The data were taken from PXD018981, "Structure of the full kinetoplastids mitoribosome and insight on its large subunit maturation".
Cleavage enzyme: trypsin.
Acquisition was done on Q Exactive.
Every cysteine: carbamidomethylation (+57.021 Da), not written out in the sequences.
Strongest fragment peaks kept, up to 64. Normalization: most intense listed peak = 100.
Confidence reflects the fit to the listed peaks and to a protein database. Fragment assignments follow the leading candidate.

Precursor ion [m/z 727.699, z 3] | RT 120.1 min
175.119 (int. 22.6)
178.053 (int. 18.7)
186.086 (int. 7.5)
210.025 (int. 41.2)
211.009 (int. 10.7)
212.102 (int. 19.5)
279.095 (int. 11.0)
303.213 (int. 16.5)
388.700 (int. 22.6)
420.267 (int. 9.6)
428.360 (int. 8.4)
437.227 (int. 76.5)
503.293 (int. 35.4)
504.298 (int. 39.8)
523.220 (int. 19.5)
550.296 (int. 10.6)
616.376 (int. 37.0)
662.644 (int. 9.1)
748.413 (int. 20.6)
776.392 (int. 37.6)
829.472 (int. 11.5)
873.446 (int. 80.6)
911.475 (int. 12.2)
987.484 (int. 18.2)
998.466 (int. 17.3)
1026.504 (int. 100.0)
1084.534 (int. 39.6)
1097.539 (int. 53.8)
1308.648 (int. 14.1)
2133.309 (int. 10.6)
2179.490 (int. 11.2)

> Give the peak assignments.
{"b8": 1026.50, "y7": 873.45, "y7^2+": 437.23, "b9": 1097.54, "y9": 1084.53, "y6": 776.39, "y1": 175.12, "y6^2+": 388.70, "b6": 748.41, "int(PFYD)": 523.22, "int(PN)": 212.10, "y8": 987.48, "b7": 911.48, "int(YD)": 279.10, "y4": 550.30}

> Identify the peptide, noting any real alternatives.
LRAYPFYDAPNPPEFVER (confidence 99%)

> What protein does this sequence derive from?
Trafficking protein particle complex subunit (C3747_97g160, A0A2V2WI27, Trypanosoma cruzi), residues 206 to 223; number of other genes with the same peptide: 3.